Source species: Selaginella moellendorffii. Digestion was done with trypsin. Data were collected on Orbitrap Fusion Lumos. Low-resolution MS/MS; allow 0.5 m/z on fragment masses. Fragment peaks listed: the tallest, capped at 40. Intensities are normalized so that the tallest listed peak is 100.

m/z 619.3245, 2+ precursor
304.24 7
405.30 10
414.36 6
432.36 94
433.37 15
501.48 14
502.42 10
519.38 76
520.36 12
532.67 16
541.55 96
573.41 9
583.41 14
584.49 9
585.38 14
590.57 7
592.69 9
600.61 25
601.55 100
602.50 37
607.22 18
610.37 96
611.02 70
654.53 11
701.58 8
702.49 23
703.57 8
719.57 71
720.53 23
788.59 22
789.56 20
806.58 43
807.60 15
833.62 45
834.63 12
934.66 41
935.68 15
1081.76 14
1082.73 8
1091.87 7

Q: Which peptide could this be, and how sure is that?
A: GVFTNVTSPSTK - 99%

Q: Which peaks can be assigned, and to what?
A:
304.24: b3
405.30: b4
414.36: y4-H2O
432.36: y4
433.37: y4 iso1
501.48: b5-H2O or y5-H2O
519.38: b5 or y5
541.55: y10++
590.57: a6
610.37: p-H2O++
701.58: y7-H2O or b7-H2O
702.49: b7-NH3 or y7-NH3
719.57: y7
720.53: y7 iso1
788.59: b8-H2O
806.58: b8
807.60: b8 iso1
833.62: y8
834.63: y8 iso1
934.66: y9
935.68: y9 iso1
1081.76: y10
1082.73: y10 iso1
1091.87: b11

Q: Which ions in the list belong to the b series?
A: b3, b4, b8 and b11.

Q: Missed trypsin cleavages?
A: No site was missed.

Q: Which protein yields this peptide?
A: Sedoheptulose-1,7-bisphosphatase, chloroplastic (SELMODRAFT_105333, D8RQS9), residues 240 to 251.

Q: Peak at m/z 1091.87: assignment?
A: What appears at m/z 1091.87 is b11, namely the first 11 residues (GVFTNVTSPST), charge 1+.